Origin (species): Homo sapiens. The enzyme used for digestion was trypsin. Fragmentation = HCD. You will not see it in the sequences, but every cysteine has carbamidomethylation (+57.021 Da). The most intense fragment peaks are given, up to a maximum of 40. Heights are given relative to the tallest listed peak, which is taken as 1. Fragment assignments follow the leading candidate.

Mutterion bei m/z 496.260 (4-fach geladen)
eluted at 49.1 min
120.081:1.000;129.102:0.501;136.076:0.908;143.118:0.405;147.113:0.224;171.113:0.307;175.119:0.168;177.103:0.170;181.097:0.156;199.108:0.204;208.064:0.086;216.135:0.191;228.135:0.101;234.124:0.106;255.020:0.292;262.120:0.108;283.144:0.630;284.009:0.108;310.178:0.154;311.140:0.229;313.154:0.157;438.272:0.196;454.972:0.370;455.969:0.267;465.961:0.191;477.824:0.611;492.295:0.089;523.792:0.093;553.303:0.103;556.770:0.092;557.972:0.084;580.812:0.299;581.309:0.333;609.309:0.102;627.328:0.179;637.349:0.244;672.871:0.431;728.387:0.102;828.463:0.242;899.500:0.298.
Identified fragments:
| m/z | ion |
|---|---|
| 120.081 | F immonium |
| 136.076 | Y immonium |
| 283.144 | a2 |
| 129.102 | y1-H2O |
| 672.871 | y11 2+ |
| 581.309 | y9 2+ 13C |
| 171.113 | int(PT-CO) |
| 580.812 | y9 2+ |
| 899.500 | y7 |
| 637.349 | y10 2+ |
| 828.463 | y6 |
| 311.140 | b2 |
| 147.113 | y1 |
| 199.108 | int(PT) |
| 438.272 | y3 |
| 181.097 | int(PT-H2O) |
| 310.178 | y2 |
| 262.120 | int(NF) |
| 234.124 | int(NF-CO) |
| 553.303 | y4 |
| 728.387 | y12-NH3 2+ |
| 228.135 | int(LN) |
| 523.792 | y8 2+ |
Best candidate: YFPTQALNFAFKDKYK via the M+1 peak
Match confidence: good
Lower-ranked matches: none
Elemental formula: C97H137N21O24
Calculated monoisotopic mass: 1980.0145 Da
Bonds covered: 11 of 15
Order not shown by the fragments: Y1-F2, P3-Q5, F11-K12